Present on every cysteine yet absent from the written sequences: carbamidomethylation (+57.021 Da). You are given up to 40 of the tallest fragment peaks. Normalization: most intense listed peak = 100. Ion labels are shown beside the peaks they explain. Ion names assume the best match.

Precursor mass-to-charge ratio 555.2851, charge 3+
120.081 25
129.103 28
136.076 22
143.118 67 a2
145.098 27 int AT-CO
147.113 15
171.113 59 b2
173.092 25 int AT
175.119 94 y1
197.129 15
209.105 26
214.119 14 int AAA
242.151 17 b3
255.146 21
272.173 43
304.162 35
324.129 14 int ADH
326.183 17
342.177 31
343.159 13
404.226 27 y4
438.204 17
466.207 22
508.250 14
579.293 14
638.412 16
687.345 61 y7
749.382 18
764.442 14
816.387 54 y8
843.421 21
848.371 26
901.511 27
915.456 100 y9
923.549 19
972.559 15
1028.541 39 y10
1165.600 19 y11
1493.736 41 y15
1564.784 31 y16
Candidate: VAAAADHIVEGPEGATR
ID confidence: 0.99
Modifications: none; Formula: C70H114N22O25; Calculated mass: 1662.8325 Da; Mass error: +0.6 ppm; Matched intensity: 57%; Bonds covered: 10 of 16; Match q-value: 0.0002; Protein match: Alpha,alpha-trehalose phosphorylase (treP1, A0ABY3Z342); Position in protein: 220-236

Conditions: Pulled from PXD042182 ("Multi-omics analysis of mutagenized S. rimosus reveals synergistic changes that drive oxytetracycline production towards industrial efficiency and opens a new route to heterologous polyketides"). Source species: Streptomyces rimosus subsp. rimosus. Sample conditions: material: cells. Cleavage enzyme: trypsin. The instrument used was Q Exactive HF. Fragment peaks have been charge-reduced to 1+ wherever their charge could be determined.